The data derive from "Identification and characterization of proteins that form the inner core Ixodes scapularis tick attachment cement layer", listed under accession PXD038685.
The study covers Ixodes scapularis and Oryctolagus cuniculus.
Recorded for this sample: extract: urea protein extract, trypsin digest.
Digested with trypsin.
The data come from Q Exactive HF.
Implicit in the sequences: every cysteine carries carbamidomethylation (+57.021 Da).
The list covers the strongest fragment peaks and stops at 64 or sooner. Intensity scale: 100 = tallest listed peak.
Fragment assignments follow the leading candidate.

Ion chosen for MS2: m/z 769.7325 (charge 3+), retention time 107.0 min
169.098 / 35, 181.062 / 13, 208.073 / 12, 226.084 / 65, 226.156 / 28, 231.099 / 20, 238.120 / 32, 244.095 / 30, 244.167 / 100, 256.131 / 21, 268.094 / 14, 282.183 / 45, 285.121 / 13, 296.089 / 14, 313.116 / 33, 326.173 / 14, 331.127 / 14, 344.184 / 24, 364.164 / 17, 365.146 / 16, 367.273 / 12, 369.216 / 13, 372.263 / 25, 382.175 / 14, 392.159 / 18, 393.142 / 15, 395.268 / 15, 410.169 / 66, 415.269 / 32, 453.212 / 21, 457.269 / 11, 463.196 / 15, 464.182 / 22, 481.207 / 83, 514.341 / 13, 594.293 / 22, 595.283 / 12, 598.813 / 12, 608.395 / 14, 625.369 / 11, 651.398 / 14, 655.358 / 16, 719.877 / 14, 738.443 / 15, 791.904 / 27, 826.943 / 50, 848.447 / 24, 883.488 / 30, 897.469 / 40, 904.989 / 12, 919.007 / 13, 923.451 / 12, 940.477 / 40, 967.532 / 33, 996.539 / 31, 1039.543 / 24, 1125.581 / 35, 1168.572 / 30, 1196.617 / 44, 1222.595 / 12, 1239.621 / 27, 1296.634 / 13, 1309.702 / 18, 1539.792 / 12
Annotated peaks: no ion series assigned
Call: unknown
Measured neutral mass: 2306.176 Da